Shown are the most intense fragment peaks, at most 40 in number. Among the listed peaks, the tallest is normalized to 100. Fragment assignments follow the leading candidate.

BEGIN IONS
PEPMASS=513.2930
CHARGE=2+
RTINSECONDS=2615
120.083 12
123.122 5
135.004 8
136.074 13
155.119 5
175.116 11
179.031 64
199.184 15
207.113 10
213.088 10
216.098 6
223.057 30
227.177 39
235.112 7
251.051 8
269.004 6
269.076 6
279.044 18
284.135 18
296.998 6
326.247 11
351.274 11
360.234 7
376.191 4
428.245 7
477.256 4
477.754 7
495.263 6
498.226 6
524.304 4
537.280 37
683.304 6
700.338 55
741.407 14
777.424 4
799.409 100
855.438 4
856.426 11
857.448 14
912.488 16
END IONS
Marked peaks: 175.12 [y1 +R] | 537.28 [y5] | 700.34 [y6 +Y] | 799.41 [y7 +V] | 912.49 [y8 +L] | 227.18 [b2 +IL] | 326.25 [b3 +V] | 683.30 [y6-NH3] | 199.18 [a2] | 216.10 [int GAS] | 120.08 [F immonium] | 136.07 [Y immonium]
Candidate: ILVYGASFR
Reliability: secure, 99%
Molecular formula: C49H76N12O12
Precursor mass error: +0.9 ppm
Share of listed intensity explained: 51%
Backbone bonds with an ion: 5 of 8
Stretches of unproven order: G5-F8

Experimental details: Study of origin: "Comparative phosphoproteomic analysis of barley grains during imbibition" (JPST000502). The digest was prepared with trypsin. Which instrument? TripleTOF 5600.